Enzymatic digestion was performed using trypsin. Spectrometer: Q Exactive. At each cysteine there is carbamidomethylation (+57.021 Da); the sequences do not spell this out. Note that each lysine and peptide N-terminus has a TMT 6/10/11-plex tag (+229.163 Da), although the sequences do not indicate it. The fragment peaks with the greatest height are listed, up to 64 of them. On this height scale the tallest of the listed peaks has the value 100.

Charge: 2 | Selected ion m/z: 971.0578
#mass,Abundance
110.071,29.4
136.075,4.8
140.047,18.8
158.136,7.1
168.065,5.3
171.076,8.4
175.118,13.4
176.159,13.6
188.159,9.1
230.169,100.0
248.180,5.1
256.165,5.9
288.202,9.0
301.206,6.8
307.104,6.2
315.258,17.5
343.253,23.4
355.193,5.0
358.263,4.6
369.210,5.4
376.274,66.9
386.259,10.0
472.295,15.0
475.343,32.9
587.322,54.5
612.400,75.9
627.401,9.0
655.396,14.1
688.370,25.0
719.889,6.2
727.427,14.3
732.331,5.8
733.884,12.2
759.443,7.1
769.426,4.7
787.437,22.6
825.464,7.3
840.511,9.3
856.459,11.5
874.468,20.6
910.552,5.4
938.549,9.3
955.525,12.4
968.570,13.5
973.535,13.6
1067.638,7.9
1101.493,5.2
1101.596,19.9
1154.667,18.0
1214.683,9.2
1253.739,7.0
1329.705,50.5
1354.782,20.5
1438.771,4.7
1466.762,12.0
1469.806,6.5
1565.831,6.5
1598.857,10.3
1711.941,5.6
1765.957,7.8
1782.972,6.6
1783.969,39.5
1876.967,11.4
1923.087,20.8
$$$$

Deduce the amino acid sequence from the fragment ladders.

At charge 2+, a precursor m/z of 971.0578 gives a neutral mass of 1940.101 Da.

y series, C-terminal residue first, counted from water plus a proton (19.018):
y1 376.274: +357.256 = K(+229.16)
y2 475.343: +99.069 = V
y3 612.400: +137.057 = H
y4 727.427: +115.027 = D
y5 840.511: +113.084 = L/I
y6 968.570: +128.059 = Q
y7 1067.638: +99.068 = V
y8 1154.667: +87.029 = S
y9 1253.739: +99.072 = V
y10 1354.782: +101.043 = T
y11 1469.806: +115.024 = D
y12 1598.857: +129.051 = E
MH+ - last y ion: 342.25 = L/I with the terminal +229.16

b series from the N-terminal end, starting value H+ (1.007):
b1 343.253: +342.246 = L/I with the terminal +229.16
b2 472.295: +129.042 = E
b3 587.322: +115.027 = D
b4 688.370: +101.048 = T
b5 787.437: +99.067 = V
b6 874.468: +87.031 = S
b7 973.535: +99.067 = V
b8 1101.596: +128.061 = Q
b9 1214.683: +113.087 = L/I
b10 1329.705: +115.022 = D
b11 1466.762: +137.057 = H
b12 1565.831: +99.069 = V
Between the last b ion and the whole peptide (MH+ - H2O): 357.27 = K(+229.16)

Answer: the peptide is IEDTVSVQLDHVK, with calculated mass 1940.098 Da. Note that the steps do not separate L from I.

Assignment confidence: very strong, 99%
What each peak is:
230.169 cleaved tag
612.400 y3
376.274 y1
587.322 b3
1329.705 b10
475.343 y2
110.071 Imm-H
688.370 b4
343.253 b1
787.437 b5
874.468 b6
1354.782 y10
1101.596 b8
1154.667 y8
315.258 a1
472.295 b2
727.427 y4
973.535 b7
968.570 y6
955.525 b7-H2O
733.884 b11²⁺
1466.762 b11
856.459 b6-H2O
1598.857 y12
840.511 y5
1214.683 b9
1067.638 y7
759.443 a5
1253.739 y9
1469.806 y11
1565.831 b12
1438.771 a11
769.426 b5-H2O
358.263 y1-H2O